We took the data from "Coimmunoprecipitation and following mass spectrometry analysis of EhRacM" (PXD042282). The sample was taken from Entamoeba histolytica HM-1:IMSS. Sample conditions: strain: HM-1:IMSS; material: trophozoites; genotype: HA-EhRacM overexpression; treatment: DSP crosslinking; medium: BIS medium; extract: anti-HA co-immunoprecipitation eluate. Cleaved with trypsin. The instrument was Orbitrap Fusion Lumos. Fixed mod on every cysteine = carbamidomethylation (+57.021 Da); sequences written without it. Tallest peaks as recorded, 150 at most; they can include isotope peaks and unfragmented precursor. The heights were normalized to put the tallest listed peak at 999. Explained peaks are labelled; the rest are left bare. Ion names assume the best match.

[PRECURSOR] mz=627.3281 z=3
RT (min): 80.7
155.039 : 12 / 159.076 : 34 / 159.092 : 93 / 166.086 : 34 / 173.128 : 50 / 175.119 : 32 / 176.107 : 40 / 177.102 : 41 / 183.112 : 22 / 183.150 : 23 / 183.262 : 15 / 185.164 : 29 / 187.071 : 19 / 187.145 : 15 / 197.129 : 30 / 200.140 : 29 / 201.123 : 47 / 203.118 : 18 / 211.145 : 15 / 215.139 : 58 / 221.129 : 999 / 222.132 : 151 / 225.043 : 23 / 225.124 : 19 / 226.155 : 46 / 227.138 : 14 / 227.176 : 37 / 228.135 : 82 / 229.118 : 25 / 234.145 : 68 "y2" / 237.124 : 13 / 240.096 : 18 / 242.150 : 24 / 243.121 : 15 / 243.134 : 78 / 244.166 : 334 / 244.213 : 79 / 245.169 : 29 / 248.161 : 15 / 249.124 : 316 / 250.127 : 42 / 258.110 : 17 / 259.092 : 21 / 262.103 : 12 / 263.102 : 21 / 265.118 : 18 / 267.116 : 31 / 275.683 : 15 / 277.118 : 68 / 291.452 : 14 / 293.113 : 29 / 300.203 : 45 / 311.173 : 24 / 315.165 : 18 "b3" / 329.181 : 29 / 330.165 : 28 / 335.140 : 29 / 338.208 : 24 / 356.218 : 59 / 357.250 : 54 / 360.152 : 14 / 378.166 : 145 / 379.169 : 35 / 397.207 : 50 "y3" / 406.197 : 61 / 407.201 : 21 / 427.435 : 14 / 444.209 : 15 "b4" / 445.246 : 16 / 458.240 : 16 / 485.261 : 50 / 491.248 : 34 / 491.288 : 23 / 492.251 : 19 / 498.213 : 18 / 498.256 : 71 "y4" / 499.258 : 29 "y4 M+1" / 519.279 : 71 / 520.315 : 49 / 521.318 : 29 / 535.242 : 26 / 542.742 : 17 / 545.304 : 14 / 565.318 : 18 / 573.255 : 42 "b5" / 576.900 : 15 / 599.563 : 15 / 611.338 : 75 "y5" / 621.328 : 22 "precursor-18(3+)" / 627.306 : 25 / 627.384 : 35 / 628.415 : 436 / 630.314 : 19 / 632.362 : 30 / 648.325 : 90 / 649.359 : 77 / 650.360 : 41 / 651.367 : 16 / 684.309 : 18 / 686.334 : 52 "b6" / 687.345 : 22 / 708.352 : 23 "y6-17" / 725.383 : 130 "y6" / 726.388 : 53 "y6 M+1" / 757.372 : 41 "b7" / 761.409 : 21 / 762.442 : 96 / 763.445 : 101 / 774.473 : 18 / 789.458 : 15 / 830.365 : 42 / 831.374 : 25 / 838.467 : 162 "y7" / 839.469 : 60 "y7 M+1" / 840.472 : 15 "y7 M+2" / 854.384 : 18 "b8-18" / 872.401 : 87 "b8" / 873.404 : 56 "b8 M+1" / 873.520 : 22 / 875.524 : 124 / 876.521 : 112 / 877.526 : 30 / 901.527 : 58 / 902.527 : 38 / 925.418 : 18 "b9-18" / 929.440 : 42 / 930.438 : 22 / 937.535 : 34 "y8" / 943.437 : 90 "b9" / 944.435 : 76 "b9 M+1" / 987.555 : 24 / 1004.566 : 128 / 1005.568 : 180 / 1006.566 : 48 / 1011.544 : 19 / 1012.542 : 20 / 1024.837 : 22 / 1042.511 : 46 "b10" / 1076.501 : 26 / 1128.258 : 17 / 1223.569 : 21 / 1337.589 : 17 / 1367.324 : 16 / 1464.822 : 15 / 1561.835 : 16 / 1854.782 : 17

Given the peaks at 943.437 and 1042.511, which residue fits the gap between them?
A gap of 99.074 fits valine (V), residue mass 99.068.

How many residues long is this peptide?
Its length is 17 residues.

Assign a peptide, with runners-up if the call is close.
DKAEELADAVLNLTYSK
Match confidence: confident, 99%
Looks chimeric with: TFELIEYLPK/2 at m/z 626.85, with 244.166 y2, 249.124 b2, 357.250 y3, 378.166 b3, 491.248 b4, 520.315 y4, 649.359 y5, 762.442 y6, 875.524 y7, 1004.566 y8